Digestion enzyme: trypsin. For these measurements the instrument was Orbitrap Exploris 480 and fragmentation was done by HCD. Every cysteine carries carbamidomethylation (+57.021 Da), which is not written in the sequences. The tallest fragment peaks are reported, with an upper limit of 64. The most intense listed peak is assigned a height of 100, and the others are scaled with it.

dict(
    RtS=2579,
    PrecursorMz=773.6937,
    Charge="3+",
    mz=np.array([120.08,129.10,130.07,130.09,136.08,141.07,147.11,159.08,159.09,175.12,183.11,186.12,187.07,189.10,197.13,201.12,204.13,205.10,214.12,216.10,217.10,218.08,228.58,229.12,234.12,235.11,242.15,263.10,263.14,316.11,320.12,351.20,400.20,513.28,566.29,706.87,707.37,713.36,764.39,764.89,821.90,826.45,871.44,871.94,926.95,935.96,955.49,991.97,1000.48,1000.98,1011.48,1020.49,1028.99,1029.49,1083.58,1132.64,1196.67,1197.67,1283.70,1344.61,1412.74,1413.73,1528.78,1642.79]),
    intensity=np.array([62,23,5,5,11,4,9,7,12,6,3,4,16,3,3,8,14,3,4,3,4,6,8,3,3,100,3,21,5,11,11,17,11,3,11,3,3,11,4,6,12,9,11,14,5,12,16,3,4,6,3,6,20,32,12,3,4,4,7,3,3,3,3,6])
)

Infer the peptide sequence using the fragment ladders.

At charge 3+, a precursor m/z of 773.6937 gives a neutral mass of 2318.059 Da.

y ions: C-terminus first, starting mass water plus a proton (19.018):
y1 147.11: +128.09 = K
y2 204.13: +57.02 = G
y3 351.20: +147.07 = F
y5 566.29: +215.09 = maybe N + T, or Q + S; order not shown
y6 713.36: +147.07 = F
y7 826.45: +113.09 = L/I
y8 955.49: +129.04 = E
y9 1083.58: +128.09 = K
y10 1196.67: +113.09 = L/I
y11 1283.70: +87.03 = S
y12 1412.74: +129.04 = E
y14 1642.79: +230.05 = possibly D + D
Intact peptide (MH+) less the final y ion: 676.28 = residues not identified by this step

The b ladder begins at 1.007 (a proton) and is read from the N-terminus:
b2 263.10: +262.09 = maybe D + F, or M + M; order not shown
b3 320.12: +57.02 = G

b 320.12 plus y 1642.79 differs from the neutral mass plus two protons by 357.16 = residues not identified by this step

From these steps alone: <262.09>G<357.16><230.05>ESLKELF<215.09>FGK. Leu and Ile weigh the same, so both are written L.

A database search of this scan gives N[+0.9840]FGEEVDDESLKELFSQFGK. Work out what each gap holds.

N[+0.9840]F accounts for the 262.09 gap (calc. 262.095).
EEV accounts for the 357.16 gap (calc. 357.154).
DD accounts for the 230.05 gap (calc. 230.054).
SQ accounts for the 215.09 gap (calc. 215.091).
Peptide mass: 2318.059 Da (calculated).

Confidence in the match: 0.98
Interpreted peaks: {"imm. F": 120.08, "y1-H2O": 129.10, "y1-NH3": 130.09, "y1": 147.11, "internal GE-CO": 159.08, "internal SL-H2O": 183.11, "y2-H2O": 186.12, "internal GE": 187.07, "internal SL": 201.12, "y2": 204.13, "internal FG": 205.10, "internal SQ": 216.10, "internal EV": 229.12, "a2": 235.11, "b2": 263.10, "internal GEE": 316.11, "b3": 320.12, "y3": 351.20, "y5": 566.29, "y12^2": 706.87, "y12^2 iso1": 707.37, "y6": 713.36, "y13^2": 764.39, "y13^2 iso1": 764.89, "y14^2": 821.90, "y7": 826.45, "y15^2": 871.44, "y15^2 iso1": 871.94, "y16-H2O^2": 926.95, "y16^2": 935.96, "y8": 955.49, "y17^2": 1000.48, "y17^2 iso1": 1000.98, "y18^2": 1028.99, "y18^2 iso1": 1029.49, "y9": 1083.58, "y10": 1196.67, "y10 iso1": 1197.67, "y11": 1283.70, "y12": 1412.74, "y14": 1642.79}